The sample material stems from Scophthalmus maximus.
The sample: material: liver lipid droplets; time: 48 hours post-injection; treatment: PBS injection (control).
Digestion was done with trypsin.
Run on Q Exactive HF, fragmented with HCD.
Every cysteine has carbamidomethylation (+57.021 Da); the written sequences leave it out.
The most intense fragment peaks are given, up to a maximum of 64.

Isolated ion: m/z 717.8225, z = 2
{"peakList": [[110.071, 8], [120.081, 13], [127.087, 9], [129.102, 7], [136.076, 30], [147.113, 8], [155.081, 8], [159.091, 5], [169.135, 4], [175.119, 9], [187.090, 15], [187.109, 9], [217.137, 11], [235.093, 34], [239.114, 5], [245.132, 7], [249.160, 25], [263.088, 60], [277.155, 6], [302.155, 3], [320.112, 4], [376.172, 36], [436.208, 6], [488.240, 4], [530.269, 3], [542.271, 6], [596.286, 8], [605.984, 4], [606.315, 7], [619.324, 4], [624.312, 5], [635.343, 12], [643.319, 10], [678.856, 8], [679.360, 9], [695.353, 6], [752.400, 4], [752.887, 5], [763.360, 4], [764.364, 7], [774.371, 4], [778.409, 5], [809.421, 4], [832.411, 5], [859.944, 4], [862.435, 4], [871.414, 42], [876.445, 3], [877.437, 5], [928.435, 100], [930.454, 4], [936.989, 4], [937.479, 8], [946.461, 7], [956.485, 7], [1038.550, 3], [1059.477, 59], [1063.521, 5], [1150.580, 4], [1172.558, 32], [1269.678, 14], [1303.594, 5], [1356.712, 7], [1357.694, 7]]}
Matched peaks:
- y1 +R, 175.12
- y4 +GFY, 542.27
- y5 +T, 643.32
- y7 +PM, 871.41
- y7 2+, 436.21
- y8 +G, 928.44
- y9 +M, 1059.48
- y10 +L, 1172.56
- y11 +M, 1303.59
- b2 +MM, 263.09
- b3 +L, 376.17
- a2, 235.09
- internal GP-CO, 127.09
- internal GP, 155.08
- internal ML-CO, 217.14
- internal ML, 245.13
- internal LMG, 302.16
- imm. F, 120.08
- imm. Y, 136.08
Sequence: MMLMGPMTGFYR
P(correct): 99%
Modifications: none; Elemental formula: C63H99N15O15S4; Precursor error: -1.6 ppm; Intensity explained: 62%; Backbone bonds with an ion: 8 of 11; Order not fixed by the main ion series: P6-M7, G9-Y11
Probable second peptide in the scan: LYGPTNFSPIINHVACFAK/3 at m/z 717.03, with y1 147.11, b2 277.16, y5 596.29, y6 695.35, y7 832.41, y8 946.46, y11 1269.68, y12 1356.71